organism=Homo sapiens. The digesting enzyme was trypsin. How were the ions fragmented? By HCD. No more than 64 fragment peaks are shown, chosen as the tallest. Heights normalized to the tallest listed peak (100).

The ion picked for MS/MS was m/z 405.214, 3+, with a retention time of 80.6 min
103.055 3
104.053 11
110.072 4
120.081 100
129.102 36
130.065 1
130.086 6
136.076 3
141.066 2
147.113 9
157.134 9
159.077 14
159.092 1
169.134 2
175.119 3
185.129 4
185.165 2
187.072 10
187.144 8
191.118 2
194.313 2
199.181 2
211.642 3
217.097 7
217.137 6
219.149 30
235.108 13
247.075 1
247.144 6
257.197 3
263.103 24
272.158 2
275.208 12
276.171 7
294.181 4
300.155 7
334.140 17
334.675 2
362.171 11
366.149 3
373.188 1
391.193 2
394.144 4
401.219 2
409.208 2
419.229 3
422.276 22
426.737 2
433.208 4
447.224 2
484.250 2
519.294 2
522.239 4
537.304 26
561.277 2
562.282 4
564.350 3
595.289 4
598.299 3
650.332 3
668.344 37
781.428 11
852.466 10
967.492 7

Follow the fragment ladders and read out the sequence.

Precursor (3+) at m/z 405.214: neutral mass 1212.620 Da.

With water plus a proton (19.018) as the starting point, the y ladder from the C-terminus reads:
y1 147.113: +128.095 = K
y2 275.208: +128.095 = K
y3 422.276: +147.068 = F
y4 537.304: +115.028 = possibly D
y5 668.344: +131.040 = M
y6 781.428: +113.084 = L/I
y7 852.466: +71.038 = A
y8 967.492: +115.026 = D
From the last y ion to the whole peptide (MH+): 246.14 = a gap, perhaps F + V

b series from the N-terminal end, starting value H+ (1.007):
b2 247.144: +246.137 = a gap, perhaps F + V
b3 362.171: +115.027 = D
b4 433.208: +71.037 = A

Reading, N- to C-terminus: [246.137 Da]DALM[115.028 Da]FKK (unresolved stretches are given as masses). I and L are not distinguished.

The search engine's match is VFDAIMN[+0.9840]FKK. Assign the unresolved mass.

246.137: VF, 246.137 by calculation
115.028: N[+0.9840], 115.027 by calculation
The peptide's calculated mass is 1212.621 Da.

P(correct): 99%
Fragment annotation: 120.081 -> imm. F; 668.344 -> y5; 129.102 -> y1-H2O; 219.149 -> a2; 537.304 -> y4; 263.103 -> internal FD; 422.276 -> y3; 334.140 -> internal FDA; 159.077 -> internal DA-CO; 235.108 -> internal FD-CO; 275.208 -> y2; 104.053 -> imm. M; 362.171 -> b3; 781.428 -> y6; 852.466 -> y7; 187.072 -> internal DA; 147.113 -> y1; 157.134 -> internal AI-CO; 967.492 -> y8; 300.155 -> internal DAI; 276.171 -> internal FK; 130.086 -> y1-NH3; 247.144 -> b2; 433.208 -> b4; 522.239 -> internal MN[+0.9840]FK; 394.144 -> internal MN[+0.9840]F; 185.129 -> internal AI; 211.642 -> y3²⁺; 257.197 -> y2-H2O; 519.294 -> y4-H2O; 426.737 -> y7²⁺; 484.250 -> y8²⁺; 447.224 -> internal FDAI; 334.675 -> y5²⁺; 247.075 -> internal MN[+0.9840]